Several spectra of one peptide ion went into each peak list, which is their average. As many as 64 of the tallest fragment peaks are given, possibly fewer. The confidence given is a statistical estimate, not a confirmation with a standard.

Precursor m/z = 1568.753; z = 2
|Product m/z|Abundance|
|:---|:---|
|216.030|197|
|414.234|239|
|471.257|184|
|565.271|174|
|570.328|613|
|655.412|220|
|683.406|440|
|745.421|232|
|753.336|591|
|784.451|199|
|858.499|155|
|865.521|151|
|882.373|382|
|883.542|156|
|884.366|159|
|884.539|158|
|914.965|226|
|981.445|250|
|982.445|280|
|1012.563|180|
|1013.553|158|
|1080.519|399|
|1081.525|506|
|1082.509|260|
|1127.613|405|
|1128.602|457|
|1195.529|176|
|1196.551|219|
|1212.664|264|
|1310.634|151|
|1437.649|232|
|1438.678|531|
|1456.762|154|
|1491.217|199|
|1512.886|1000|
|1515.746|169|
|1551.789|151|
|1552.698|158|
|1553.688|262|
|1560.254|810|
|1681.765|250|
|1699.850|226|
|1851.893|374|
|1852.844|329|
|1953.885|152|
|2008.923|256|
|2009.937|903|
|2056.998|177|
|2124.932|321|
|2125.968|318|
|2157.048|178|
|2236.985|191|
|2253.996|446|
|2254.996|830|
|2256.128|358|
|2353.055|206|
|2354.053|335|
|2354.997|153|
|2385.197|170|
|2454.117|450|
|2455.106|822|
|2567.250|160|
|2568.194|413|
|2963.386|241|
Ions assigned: 565.271 (y4); 753.336 (y6 +GM); 882.373 (y7 +E); 981.445 (y8 +V); 1080.519 (y9 +V); 1195.529 (y10 +D); 1437.649 (y12 +EL); 1552.698 (y13 +N(+0.98)); 1681.765 (y14 +E); 1851.893 (y16 +GL); 2124.932 (y19 +EGS); 2253.996 (y20 +E); 2353.055 (y21 +V); 2454.117 (y22 +T); 2567.250 (y23 +I); 414.234 (b4); 471.257 (b5 +G); 570.328 (b6 +V); 683.406 (b7 +I); 784.451 (b8 +T); 883.542 (b9 +V); 1012.563 (b10 +E); 1699.850 (b17); 914.965 (b18++ +E); 2056.998 (b20 +LD); 2236.985 (y20-NH3); 2963.386 (y27-NH3); 865.521 (b9-H2O); 655.412 (a7); 1560.254 (prec-NH3++); 884.539 (b9 13C); 982.445 (y8 13C); 1013.553 (b10 13C); 1081.525 (y9 13C); 1196.551 (y10 13C); 1553.688 (y13 13C); 2125.968 (y19 13C); 2254.996 (y20 13C); 2354.053 (y21 13C); 2455.106 (y22 13C)
Top hit: VGKEGVITVEEGSGLEN(+0.98)ELDVVEGMQFDR, 0.99
Molecular formula: C133H214N34O51S | Monoisotopic mass: 3135.4918 Da | Cleavages seen: 18 of 28 | Order taken from the database: V1-E4, E11-S13, G14-L15, G24-M25, Q26-R29

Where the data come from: The sample was sourced from Escherichia coli. The technique used to fragment the peptides was HCD.